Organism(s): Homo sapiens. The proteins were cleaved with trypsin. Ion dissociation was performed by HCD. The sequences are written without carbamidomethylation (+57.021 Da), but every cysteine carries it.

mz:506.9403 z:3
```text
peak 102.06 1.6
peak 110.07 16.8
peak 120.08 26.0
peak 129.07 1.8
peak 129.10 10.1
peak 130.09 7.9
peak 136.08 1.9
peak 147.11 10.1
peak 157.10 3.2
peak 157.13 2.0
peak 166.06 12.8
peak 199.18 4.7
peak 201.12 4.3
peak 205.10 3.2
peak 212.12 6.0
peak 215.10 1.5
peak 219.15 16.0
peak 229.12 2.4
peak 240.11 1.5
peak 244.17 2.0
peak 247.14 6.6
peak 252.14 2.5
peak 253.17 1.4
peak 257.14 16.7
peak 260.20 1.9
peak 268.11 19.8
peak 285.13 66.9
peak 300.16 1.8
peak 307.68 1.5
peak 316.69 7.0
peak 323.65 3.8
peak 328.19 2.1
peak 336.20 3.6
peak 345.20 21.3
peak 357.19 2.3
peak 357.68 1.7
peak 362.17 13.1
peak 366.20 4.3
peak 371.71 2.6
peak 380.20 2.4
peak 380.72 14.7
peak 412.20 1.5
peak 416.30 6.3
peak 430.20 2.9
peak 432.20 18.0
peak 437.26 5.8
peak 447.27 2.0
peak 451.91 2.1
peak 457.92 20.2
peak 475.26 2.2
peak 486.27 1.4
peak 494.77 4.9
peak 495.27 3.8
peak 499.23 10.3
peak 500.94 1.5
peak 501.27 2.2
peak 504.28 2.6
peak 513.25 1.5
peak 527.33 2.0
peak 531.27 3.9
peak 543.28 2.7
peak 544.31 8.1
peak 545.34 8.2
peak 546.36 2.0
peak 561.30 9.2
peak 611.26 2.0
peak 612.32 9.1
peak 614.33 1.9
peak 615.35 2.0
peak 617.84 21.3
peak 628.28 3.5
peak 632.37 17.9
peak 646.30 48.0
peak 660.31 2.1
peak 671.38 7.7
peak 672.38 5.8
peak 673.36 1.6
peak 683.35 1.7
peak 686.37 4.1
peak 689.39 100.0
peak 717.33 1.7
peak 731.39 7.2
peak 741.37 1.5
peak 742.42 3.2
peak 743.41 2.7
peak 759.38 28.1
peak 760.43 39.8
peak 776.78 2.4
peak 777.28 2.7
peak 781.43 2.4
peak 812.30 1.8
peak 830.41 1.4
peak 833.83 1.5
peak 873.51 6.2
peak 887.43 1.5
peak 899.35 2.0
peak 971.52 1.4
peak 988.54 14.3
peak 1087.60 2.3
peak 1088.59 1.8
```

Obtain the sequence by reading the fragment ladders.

Neutral precursor mass: 1517.799 Da, from m/z 506.9403 at charge 3+.

For the y series, read from the C-terminus and start from water plus a proton (19.018):
y1 147.11: +128.09 = K
y2 260.20: +113.09 = L/I
y3 416.30: +156.10 = R
y4 545.34: +129.04 = E
y5 632.37: +87.03 = S
y6 689.39: +57.02 = G
y7 760.43: +71.04 = A
y8 873.51: +113.08 = L/I
y9 988.54: +115.03 = D
y10 1087.60: +99.06 = V
The last y ion falls 431.21 short of MH+, which corresponds to unidentified residues

b ladder, read from the N-terminal end, beginning with a proton (1.007):
b2 285.13: +284.12 = a gap that could be F + H
b3 432.20: +147.07 = F
b4 531.27: +99.07 = V
b5 646.30: +115.03 = D
b6 759.38: +113.08 = L/I
b7 830.41: +71.03 = A
b8 887.43: +57.02 = G

Together the steps give <284.12>FVDLAGSERLK, with each open stretch written as its mass. L is written for L/I.

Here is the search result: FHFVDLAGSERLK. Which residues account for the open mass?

284.12 = FH (calculated 284.127)
The whole peptide comes to 1517.799 Da, against 1517.799 measured.

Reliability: 0.99
Ion assignments: 102.06 [immonium E], 110.07 [immonium H], 120.08 [immonium F], 129.07 [int. AG], 129.10 [y1-H2O], 130.09 [y1-NH3], 147.11 [y1], 201.12 [int. DL-CO], 215.10 [int. VD], 219.15 [int. FV-CO], 229.12 [int. DL], 247.14 [int. FV], 257.14 [a2], 260.20 [y2], 285.13 [b2], 300.16 [int. DLA], 307.68 [y5-H2O 2+], 316.69 [y5 2+], 323.65 [b5 2+], 328.19 [int. VDL], 336.20 [y6-H2O 2+], 345.20 [y6 2+], 362.17 [int. FVD], 371.71 [y7-H2O 2+], 380.20 [b6 2+], 380.72 [y7 2+], 416.30 [y3], 432.20 [b3], 437.26 [y8 2+], 457.92 [y12 3+], 475.26 [int. FVDL], 486.27 [int. SERL], 494.77 [y9 2+], 499.23 [int. HFVD], 500.94 [prec-H2O 3+], 501.27 [prec-H2O 3+ M+1], 527.33 [y4-H2O], 531.27 [b4], 544.31 [y10 2+], 545.34 [y4], 615.35 [y5-NH3], 617.84 [y11 2+], 628.28 [b5-H2O], 632.37 [y5], 646.30 [b5], 671.38 [y6-H2O], 686.37 [y12 2+], 689.39 [y6], 731.39 [a6], 741.37 [b6-H2O], 742.42 [y7-H2O], 759.38 [b6], 760.43 [y7], 830.41 [b7], 873.51 [y8], 887.43 [b8], 971.52 [y9-NH3], 988.54 [y9], 1087.60 [y10]